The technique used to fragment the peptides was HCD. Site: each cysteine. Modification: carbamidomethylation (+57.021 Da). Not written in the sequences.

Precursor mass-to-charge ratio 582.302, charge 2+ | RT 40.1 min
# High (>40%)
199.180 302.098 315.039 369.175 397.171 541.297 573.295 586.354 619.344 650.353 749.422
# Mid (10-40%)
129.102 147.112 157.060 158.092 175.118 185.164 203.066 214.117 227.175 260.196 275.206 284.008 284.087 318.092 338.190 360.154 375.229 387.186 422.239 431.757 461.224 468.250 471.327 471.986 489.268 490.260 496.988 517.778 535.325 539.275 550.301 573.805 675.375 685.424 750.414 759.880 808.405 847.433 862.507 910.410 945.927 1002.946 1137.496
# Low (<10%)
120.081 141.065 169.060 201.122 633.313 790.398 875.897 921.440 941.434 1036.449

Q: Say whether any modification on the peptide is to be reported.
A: Yes. What should be reported: oxidation on M8.

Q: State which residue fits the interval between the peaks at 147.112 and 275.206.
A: They sit 128.094 apart, and that matches lysine (K) (residue mass 128.095).

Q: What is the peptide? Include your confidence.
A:
* EGDLVDLM(ox)KK - 0.99

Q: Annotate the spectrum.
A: y1-H2O+ (129.10); y1+ (147.11); b2-H2O+ (169.06); y2+ (275.21); b3-H2O+ (284.09); b3+ (302.10); b4-H2O+ (397.17); y3+ (422.24); y7++ (431.76); y4-CH4SO+ (471.33); y8++ (489.27); y9++ (517.78); y4+ (535.33); precursor-CH4SO++ (550.30); precursor-H2O++ (573.30); y5-CH4SO+ (586.35); y5+ (650.35); y6-CH4SO+ (685.42); y6+ (749.42); y7+ (862.51)

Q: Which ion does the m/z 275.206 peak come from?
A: It is y2+ at m/z 275.206: the last 2 residues (KK), charge 1+.

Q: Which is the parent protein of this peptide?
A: Carbonyl reductase [NADPH] 3 (CBR3, O75828), residues 165 to 174.

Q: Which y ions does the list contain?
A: y1, y2, y3, y4, y5, y6, y7, y8 and y9.

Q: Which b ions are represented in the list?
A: b3.